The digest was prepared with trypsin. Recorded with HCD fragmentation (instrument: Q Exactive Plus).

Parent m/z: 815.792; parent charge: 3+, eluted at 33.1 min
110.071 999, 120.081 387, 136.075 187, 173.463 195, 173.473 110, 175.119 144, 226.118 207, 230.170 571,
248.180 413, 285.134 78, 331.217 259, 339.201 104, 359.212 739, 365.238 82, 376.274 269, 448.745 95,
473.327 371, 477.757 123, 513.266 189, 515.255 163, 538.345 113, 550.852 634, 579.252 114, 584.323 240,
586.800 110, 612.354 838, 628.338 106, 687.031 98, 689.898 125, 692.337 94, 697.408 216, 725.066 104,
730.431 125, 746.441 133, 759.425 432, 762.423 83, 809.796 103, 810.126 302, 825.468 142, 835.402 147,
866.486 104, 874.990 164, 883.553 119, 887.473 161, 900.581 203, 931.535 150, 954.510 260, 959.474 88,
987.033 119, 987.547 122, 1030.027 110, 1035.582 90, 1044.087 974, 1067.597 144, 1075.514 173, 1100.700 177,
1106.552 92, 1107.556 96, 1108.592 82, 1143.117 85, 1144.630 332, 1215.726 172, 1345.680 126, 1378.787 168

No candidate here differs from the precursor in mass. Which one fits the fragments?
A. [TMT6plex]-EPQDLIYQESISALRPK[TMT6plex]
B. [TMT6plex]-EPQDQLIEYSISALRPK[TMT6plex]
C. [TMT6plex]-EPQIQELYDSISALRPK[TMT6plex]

C fits best. Match counts for b and y ions: 11 for A, 11 for B and 20 for C.

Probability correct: 99%
Matched peaks:
imm. Y 136.075
internal PQ 226.118
cleaved tag 230.170
a1 331.217
internal PQI 339.201
b1 359.212
y1 376.274
y2 473.327
y8²⁺ 550.852
b3 584.323
y10²⁺ 689.898
b4 697.408
y11²⁺ 746.441
p-H2O³⁺ 809.796
p-NH3³⁺ 810.126
b5 825.468
y13-NH3²⁺ 866.486
y13²⁺ 874.990
y6-NH3 883.553
y6 900.581
y14²⁺ 931.535
b6 954.510
b15²⁺ 987.033
y16-NH3²⁺ 1035.582
y16²⁺ 1044.087
b7 1067.597
y8 1100.700
y9 1215.726
b9 1345.680
y10 1378.787